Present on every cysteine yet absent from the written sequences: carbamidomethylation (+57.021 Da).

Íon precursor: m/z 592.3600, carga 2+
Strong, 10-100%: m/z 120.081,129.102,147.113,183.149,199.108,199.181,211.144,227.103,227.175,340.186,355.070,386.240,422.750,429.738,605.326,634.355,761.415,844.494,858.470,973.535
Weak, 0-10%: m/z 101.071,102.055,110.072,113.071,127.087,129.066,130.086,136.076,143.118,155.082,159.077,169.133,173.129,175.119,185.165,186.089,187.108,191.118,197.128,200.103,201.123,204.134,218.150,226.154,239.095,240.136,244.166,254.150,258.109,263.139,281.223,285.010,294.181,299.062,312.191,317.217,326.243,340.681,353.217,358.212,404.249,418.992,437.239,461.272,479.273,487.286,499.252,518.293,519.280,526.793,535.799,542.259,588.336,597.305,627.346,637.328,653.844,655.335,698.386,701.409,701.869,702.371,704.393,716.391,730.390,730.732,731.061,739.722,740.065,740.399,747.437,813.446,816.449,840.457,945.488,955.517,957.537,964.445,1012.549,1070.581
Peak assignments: 147.113 = y1 +K, 204.134 = y2 +G, 317.217 = y3 +L, 404.249 = y4 +S, 461.272 = y5 +G, 518.293 = y6 +G, 605.326 = y7 +S, 704.393 = y8 +V, 761.415 = y9 +G, 858.470 = y10 +P, 429.738 = y10++, 957.537 = y11 +V, 479.273 = y11++, 227.175 = b2 +LL, 326.243 = b3 +V, 129.102 = y1-H2O, 130.086 = y1-NH3, 187.108 = y2-NH3, 386.240 = y4-H2O, 840.457 = y10-H2O, 199.181 = a2, 127.087 = int(PG-CO), 155.082 = int(PG), 169.133 = int(VP-CO), 173.129 = int(SL-CO), 197.128 = int(VP), 201.123 = int(SL), 254.150 = int(VPG), 353.217 = int(VPGV)
Hits:
#1 LLVPGVSGGSLGK (confidence 90%)
Mods: none
Precursor mass error: +6.9 ppm
Share of listed intensity explained: 51%
Bond coverage: 11 of 12
Protein match: DUF3318 domain-containing protein (C7S16_1919, A0AAW9CVS0)
Protein positions: 44-56
Organism: Burkholderia thailandensis

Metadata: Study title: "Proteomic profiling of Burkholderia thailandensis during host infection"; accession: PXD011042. The study's record names Homo sapiens and Burkholderia thailandensis. Conditions of this sample: extract: total lysate (input); fraction: gel band 9. Digestion enzyme: trypsin. The data come from Q Exactive.